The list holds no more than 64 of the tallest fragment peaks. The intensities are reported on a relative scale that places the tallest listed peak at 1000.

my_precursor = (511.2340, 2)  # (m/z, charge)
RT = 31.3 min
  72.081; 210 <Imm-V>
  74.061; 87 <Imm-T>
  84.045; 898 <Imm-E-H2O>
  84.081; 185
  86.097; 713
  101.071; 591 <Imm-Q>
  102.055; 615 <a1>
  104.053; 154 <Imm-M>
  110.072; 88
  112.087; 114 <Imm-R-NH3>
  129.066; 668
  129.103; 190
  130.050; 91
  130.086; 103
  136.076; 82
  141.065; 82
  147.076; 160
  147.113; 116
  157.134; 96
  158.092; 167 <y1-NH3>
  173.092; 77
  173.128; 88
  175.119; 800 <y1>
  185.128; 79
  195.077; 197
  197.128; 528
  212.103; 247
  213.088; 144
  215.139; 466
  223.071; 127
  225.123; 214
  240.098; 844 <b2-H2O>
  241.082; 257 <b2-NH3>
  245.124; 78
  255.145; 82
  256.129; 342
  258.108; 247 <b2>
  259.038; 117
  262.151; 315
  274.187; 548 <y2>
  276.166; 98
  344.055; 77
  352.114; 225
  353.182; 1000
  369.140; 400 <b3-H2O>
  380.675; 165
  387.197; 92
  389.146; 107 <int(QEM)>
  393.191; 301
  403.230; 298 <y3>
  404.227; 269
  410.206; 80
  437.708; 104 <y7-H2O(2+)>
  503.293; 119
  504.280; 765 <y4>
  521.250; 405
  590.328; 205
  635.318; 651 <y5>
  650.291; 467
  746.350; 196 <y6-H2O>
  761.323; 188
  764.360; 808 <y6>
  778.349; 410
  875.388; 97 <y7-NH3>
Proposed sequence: EQEMTEVR
Posterior probability: 99%
Chemical formula: C40H68N12O17S
Monoisotopic mass: 1020.4546 Da
Matched intensity: 48%
Backbone bonds with an ion: 6 of 7
Taxon: Mus musculus
Neutral mass: 1020.453 Da
Order not fixed by the main ion series: E1-Q2

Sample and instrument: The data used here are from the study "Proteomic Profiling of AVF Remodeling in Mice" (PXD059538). The sample is from Mus musculus. Conditions of this sample: material: inferior vena cava tissue; time: postoperative day 7. The protease used was trypsin. Spectra from Q Exactive HF.